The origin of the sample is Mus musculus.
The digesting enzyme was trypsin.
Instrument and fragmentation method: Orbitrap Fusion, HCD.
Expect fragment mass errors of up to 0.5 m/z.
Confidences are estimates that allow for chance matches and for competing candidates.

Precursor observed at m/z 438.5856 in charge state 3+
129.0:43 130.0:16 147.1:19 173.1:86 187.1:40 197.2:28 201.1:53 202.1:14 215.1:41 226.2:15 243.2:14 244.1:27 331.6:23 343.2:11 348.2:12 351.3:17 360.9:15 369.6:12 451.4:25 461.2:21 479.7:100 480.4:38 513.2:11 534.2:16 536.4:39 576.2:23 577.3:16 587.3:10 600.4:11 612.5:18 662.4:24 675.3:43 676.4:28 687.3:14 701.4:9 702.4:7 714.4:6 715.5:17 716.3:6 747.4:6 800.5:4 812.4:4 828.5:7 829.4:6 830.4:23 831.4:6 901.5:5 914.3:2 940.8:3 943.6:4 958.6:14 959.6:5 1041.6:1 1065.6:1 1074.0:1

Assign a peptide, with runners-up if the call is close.
ELLGAELRTSPK
Confidence: 99%
Runners-up: none close

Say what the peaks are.
129.0,y1-18
147.1,y1
215.1,a2
226.2,y2-18
243.2,b2
244.1,y2
351.3,y6^2+
451.4,y8^2+
479.7,y9^2+
536.4,y10^2+
701.4,y6
812.4,y7-18
830.4,y7
831.4,y7 isotope
901.5,y8
958.6,y9
959.6,y9 isotope

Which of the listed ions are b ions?
b2.